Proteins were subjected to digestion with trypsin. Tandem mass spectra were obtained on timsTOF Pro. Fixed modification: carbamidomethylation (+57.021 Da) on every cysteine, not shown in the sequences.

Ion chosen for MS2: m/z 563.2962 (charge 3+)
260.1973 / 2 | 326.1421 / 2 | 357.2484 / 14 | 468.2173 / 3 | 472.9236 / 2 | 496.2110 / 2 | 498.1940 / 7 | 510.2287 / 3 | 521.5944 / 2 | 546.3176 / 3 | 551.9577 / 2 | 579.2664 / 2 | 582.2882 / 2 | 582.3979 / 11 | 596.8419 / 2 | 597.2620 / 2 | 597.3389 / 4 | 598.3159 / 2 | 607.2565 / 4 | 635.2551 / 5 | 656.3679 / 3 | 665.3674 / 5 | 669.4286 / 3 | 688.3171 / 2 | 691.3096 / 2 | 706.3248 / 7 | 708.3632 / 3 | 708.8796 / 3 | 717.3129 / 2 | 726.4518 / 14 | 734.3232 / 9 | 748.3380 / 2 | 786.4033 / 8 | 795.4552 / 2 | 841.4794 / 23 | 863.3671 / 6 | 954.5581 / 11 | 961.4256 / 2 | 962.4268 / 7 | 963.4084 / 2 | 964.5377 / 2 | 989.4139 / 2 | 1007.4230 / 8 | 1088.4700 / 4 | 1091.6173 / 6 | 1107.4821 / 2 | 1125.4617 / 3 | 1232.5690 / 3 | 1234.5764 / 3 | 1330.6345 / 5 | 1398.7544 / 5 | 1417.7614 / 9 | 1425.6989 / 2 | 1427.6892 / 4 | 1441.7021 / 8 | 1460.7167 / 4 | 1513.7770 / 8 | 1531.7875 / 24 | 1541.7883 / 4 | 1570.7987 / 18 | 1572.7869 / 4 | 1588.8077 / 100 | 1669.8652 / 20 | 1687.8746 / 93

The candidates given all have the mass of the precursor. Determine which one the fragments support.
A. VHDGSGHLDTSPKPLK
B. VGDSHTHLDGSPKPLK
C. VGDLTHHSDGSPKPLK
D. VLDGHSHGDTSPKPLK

B

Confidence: 99%
Peaks accounted for: 260.1973 = y(2), 357.2484 = y(3), 468.2173 = a(5), 472.9236 = y(13)^3+, 496.2110 = b(5), 510.2287 = b(10)^2+, 546.3176 = y(10)^2+, 582.3979 = y(5), 596.8419 = y(11)^2+, 597.2620 = b(6), 656.3679 = y(12)-H2O^2+, 665.3674 = y(12)^2+, 669.4286 = y(6), 706.3248 = b(14)-NH3^2+, 708.8796 = y(13)^2+, 726.4518 = y(7), 734.3232 = b(7), 786.4033 = y(15)-NH3^2+, 841.4794 = y(8), 954.5581 = y(9), 962.4268 = b(9), 1088.4700 = b(11)-H2O, 1091.6173 = y(10), 1398.7544 = y(13)-H2O, 1513.7770 = y(14)-H2O, 1531.7875 = y(14), 1541.7883 = b(15), 1570.7987 = y(15)-H2O, 1588.8077 = y(15), 1687.8746 = p